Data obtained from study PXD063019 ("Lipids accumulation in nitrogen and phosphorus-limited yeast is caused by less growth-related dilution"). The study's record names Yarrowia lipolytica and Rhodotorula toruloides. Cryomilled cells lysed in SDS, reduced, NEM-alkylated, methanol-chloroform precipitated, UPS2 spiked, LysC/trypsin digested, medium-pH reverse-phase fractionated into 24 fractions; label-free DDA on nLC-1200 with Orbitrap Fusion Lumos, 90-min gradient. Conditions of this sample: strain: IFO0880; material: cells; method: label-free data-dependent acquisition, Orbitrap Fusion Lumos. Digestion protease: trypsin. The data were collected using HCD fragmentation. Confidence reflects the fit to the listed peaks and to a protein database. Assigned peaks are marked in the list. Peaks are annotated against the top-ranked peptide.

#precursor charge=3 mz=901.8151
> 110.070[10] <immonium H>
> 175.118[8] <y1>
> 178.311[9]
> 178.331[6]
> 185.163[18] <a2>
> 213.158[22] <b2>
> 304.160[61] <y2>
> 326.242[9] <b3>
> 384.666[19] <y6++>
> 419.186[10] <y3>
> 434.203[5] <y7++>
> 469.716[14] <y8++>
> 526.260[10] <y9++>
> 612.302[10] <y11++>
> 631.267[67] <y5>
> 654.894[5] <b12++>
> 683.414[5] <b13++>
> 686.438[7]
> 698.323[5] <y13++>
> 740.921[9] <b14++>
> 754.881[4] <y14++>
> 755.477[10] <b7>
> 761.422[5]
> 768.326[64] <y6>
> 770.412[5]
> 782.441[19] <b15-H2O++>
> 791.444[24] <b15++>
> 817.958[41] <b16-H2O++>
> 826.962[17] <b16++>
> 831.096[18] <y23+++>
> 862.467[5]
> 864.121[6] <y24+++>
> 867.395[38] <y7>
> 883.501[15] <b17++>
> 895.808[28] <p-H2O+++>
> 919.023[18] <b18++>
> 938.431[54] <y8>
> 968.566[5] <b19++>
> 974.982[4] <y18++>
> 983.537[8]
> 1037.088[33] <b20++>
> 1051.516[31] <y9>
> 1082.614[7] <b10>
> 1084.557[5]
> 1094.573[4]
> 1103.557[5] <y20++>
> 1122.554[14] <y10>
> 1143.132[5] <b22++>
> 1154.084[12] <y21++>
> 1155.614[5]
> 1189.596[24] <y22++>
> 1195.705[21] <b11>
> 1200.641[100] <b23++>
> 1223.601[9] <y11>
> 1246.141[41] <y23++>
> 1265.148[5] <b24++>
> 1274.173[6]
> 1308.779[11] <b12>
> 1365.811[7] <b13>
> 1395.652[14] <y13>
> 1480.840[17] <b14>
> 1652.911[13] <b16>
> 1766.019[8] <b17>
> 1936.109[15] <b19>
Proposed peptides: {"IVIATTRPETLLGDTAIAVHPDDER": "99%"}
Modifications: none; Calculated mass: 2702.4239 Da; Precursor mass error: -0.2 ppm; Bonds covered: 20 of 24; Precursor neutral mass: 2702.423 Da; Residues the ladder does not order: T6-R7, P8-T10, P21-D22